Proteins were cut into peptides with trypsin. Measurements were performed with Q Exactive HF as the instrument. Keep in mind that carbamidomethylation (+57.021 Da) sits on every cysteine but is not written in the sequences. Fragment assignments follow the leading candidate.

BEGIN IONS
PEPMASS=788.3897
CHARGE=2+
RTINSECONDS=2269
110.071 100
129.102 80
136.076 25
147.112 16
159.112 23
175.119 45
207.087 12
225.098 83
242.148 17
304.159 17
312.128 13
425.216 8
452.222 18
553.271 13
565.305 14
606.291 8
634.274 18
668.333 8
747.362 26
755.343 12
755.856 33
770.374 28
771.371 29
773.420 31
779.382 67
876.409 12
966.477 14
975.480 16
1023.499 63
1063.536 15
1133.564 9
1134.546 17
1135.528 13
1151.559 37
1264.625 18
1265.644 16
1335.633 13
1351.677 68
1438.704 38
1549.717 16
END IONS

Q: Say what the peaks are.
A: 110.071 immonium H; 136.076 immonium Y; 175.119 y1; 207.087 b2-H2O; 225.098 b2; 242.148 int(LQ); 312.128 b3; 425.216 b4; 452.222 y3; 553.271 b5; 565.305 y4; 779.382 precursor-H2O++; 966.477 y7; 1023.499 y8; 1134.546 y9-NH3; 1151.559 y9; 1264.625 y10; 1351.677 y11; 1438.704 y12

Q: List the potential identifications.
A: HSSLQGCQIINYR (almost certain, 99%)

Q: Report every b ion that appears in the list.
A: b2, b3, b4 and b5.

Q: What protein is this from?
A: Clathrin heavy chain (100114717, A0A7M7LK07), residues 145 to 157.

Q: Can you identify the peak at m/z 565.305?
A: m/z: 565.305 | Ion: y4 | Description: the last 4 residues (INYR), charge 1+